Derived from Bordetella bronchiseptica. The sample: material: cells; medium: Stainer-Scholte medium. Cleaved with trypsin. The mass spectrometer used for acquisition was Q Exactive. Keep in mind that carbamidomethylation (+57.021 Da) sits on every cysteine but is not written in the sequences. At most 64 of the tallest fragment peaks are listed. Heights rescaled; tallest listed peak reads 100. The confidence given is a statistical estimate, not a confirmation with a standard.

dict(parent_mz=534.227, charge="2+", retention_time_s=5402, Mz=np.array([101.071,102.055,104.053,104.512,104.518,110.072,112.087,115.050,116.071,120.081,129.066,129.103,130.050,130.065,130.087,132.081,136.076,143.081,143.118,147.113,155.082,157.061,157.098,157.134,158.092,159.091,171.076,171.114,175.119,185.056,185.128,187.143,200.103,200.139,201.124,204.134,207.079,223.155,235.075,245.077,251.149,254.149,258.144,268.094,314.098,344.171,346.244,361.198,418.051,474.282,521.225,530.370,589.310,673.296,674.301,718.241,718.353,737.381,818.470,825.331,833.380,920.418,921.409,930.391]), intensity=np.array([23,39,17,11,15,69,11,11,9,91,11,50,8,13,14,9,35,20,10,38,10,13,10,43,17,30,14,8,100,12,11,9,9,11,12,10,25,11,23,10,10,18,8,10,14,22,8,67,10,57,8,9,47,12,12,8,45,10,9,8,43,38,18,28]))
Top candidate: M(ox)SDEDIWR
Match probability: 0.99
Modified residues: oxidation on M1
Molecular formula: C44H66N12O17S
Intensity explained: 42%
Bonds covered: 7 of 7
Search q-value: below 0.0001
Source protein: Pyruvate dehydrogenase E1 component (aceE, A0ABR4RFW5)
Protein's organism: Bordetella bronchiseptica
Measured neutral mass: 1066.439 Da
Residues whose order the peaks leave open: none
Peak annotations: imm. E (102.055) | imm. M (104.053) | imm. R-NH3 (112.087) | y1-NH3 (158.092) | imm. W (159.091) | b2-CH4SO (171.076) | y1 (175.119) | a2 (207.079) | b2 (235.075) | y2-NH3 (344.171) | y2 (361.198) | y3 (474.282) | y4 (589.310) | y5 (718.353) | y6 (833.380) | y7 (920.418)